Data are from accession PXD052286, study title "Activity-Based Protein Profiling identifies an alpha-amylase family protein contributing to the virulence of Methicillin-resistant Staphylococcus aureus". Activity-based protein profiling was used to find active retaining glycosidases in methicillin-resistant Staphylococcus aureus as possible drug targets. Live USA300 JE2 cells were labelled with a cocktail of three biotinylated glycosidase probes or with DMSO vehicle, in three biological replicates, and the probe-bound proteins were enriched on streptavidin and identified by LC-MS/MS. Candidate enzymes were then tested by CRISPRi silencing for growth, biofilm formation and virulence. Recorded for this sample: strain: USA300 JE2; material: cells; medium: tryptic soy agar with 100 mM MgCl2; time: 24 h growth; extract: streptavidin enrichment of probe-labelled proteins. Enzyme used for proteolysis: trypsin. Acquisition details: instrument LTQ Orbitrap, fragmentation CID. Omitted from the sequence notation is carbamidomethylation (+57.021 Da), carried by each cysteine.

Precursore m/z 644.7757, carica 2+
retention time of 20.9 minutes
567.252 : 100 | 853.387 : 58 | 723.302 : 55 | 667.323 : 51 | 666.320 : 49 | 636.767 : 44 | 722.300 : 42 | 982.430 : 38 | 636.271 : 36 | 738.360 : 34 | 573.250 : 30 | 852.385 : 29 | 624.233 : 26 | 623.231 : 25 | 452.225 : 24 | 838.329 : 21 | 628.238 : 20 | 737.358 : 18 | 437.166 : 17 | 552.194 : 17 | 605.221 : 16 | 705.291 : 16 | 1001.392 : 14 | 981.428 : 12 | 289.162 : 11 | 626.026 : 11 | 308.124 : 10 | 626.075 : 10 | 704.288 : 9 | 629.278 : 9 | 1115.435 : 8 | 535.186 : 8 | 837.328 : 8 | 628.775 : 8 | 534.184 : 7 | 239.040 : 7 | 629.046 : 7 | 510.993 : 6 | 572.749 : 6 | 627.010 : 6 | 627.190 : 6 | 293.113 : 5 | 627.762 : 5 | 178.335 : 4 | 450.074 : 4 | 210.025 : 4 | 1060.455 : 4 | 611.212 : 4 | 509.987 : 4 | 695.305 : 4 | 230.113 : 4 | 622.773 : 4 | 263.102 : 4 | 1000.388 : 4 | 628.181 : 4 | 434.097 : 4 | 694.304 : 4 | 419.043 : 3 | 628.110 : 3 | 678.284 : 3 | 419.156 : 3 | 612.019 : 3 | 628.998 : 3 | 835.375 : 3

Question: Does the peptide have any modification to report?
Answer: None to report.

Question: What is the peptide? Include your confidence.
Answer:
* SGYEDAVDYNR	firm

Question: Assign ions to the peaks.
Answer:
| m/z | ion |
|---|---|
| 289.162 | y2 |
| 293.113 | internal-YE |
| 308.124 | b3 |
| 419.156 | b4-H2O |
| 437.166 | b4 |
| 452.225 | y3 |
| 534.184 | b5-H2O |
| 552.194 | b5 |
| 567.252 | y4 |
| 572.749 | y9++ |
| 605.221 | b6-H2O |
| 623.231 | b6 |
| 666.320 | y5 |
| 694.304 | a7 |
| 704.288 | b7-H2O |
| 722.300 | b7 |
| 737.358 | y6 |
| 837.328 | b8 |
| 852.385 | y7 |
| 981.428 | y8 |
| 1000.388 | b9 |

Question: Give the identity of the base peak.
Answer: At m/z 567.252: y4, corresponding to the last 4 residues (DYNR), charge 1+.

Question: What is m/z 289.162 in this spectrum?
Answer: The signal at m/z 289.162 is annotated y2: the last 2 residues (NR), charge 1+.

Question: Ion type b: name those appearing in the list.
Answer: b3, b4, b5, b6, b7, b8 and b9.

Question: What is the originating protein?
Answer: Hydroxymethylglutaryl-CoA synthase (mvaS, A0A380DX60), residues 261 to 271 (other genes whose proteins hold it: 1).